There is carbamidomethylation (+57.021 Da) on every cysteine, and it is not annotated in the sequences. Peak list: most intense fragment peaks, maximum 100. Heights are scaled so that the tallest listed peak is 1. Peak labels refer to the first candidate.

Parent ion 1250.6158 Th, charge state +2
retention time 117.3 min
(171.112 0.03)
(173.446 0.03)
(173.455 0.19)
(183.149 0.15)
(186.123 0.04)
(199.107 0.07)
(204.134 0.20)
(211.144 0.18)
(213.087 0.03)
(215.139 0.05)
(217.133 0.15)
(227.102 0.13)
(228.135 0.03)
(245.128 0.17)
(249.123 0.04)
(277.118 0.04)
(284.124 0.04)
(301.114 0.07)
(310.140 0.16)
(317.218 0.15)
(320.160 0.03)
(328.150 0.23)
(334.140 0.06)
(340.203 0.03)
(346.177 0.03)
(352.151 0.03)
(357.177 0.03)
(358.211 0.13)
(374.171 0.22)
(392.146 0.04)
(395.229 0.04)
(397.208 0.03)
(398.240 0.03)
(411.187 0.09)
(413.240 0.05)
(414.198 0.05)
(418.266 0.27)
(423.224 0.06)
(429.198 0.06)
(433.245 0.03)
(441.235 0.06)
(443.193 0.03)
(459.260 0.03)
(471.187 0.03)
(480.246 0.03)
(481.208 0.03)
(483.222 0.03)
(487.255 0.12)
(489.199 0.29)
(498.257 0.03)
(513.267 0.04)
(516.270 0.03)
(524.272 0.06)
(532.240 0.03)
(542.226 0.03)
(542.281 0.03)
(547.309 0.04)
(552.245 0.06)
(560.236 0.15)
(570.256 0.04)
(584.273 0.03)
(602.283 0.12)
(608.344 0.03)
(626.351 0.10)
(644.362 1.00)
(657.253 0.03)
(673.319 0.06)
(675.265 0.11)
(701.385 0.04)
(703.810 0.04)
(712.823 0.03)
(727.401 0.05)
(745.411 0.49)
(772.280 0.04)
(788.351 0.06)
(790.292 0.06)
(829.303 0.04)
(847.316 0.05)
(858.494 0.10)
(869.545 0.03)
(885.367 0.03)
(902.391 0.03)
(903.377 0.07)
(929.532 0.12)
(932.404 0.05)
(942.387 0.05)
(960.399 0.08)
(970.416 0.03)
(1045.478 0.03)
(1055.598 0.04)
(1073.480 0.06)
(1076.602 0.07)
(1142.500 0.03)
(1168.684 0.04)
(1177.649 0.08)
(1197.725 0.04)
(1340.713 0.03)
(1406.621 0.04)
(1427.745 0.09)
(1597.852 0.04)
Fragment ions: [(204.134, "y2 +GK"), (317.218, "y3 +L"), (418.266, "y4 +T"), (547.309, "y5 +E"), (644.362, "y6 +P"), (745.411, "y7 +T"), (858.494, "y8 +I"), (929.532, "y9 +A"), (1076.602, "y10 +F"), (1177.649, "y11 +T"), (1340.713, "y12 +Y"), (1427.745, "y13 +S"), (1597.852, "y15 +GI"), (211.144, "b2 +LP"), (358.211, "b3 +F"), (487.255, "b4 +E"), (602.283, "b5 +D"), (673.319, "b6 +A"), (788.351, "b7 +N(deam)"), (903.377, "b8 +D"), (960.399, "b9 +G"), (1073.480, "b10 +I"), (186.123, "y2-H2O"), (626.351, "y6-H2O"), (727.401, "y7-H2O"), (340.203, "b3-H2O"), (584.273, "b5-H2O"), (885.367, "b8-H2O"), (942.387, "b9-H2O"), (1142.500, "b11-H2O"), (1406.621, "b13-H2O"), (183.149, "a2"), (459.260, "a4"), (932.404, "a9"), (171.112, "internal-GI"), (199.107, "internal-TP"), (215.139, "internal-IT"), (217.133, "internal-PF-CO"), (227.102, "internal-PE"), (245.128, "internal-PF"), (249.123, "internal-TF"), (277.118, "internal-FE"), (310.140, "internal-TPE-H2O"), (320.160, "internal-TFA"), (328.150, "internal-TPE"), (334.140, "internal-SYT-H2O"), (352.151, "internal-SYT"), (374.171, "internal-PFE"), (392.146, "internal-FED"), (429.198, "internal-TPET"), (433.245, "internal-TFAI"), (441.235, "internal-ITPE"), (483.222, "internal-YTFA"), (489.199, "internal-PFED"), (498.257, "internal-PETLG"), (560.236, "internal-PFEDA"), (675.265, "internal-PFEDAN(deam)")]
ID: LPFEDAN(deam)DGISYTFAITPETLGK
Probability correct: 99%
Alternatives: -
Elemental formula: C114H170N24O39; Explained intensity: 78%; Backbone bonds with an ion: 20 of 22; Organism: Fusobacterium nucleatum; Measured neutral mass: 2499.217 Da; Residues the ladder does not order: L1-P2, G22-K23

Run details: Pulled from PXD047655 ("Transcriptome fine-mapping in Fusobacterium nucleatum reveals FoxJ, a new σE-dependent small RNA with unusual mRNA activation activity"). The sample was obtained from Fusobacterium nucleatum subsp. nucleatum ATCC 23726. Sample conditions: strain: ATCC 23726; material: cells; genome: NZ_CP028109.1. Proteins were subjected to digestion with trypsin. Measured on Orbitrap Fusion (HCD).